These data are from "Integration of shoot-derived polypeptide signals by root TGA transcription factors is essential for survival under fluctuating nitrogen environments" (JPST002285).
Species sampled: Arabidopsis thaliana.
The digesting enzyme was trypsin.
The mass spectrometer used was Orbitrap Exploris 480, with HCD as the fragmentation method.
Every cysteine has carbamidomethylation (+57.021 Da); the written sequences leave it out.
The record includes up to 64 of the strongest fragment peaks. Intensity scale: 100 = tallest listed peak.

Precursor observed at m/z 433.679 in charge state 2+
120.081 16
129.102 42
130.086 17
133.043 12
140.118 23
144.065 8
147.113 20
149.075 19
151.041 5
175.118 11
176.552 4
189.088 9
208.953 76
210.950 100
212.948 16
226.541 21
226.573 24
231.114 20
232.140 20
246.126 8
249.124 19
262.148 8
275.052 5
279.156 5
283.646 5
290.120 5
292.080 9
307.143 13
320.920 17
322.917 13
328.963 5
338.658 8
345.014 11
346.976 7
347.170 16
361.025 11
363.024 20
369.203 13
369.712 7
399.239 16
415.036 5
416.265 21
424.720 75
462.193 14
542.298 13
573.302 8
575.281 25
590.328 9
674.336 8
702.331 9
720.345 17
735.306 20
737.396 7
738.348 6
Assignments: 133.043 (immonium C(cam)) | 175.118 (y1) | 232.140 (y2) | 292.080 (b2) | 347.170 (y3) | 462.193 (y4) | 575.281 (y5) | 735.306 (y6)
Candidate sequences:
  MCIDDGR - fairly high, 85%
PTMs: only the fixed ones
Calculated mass: 865.3422 Da
Bond coverage: 6 of 6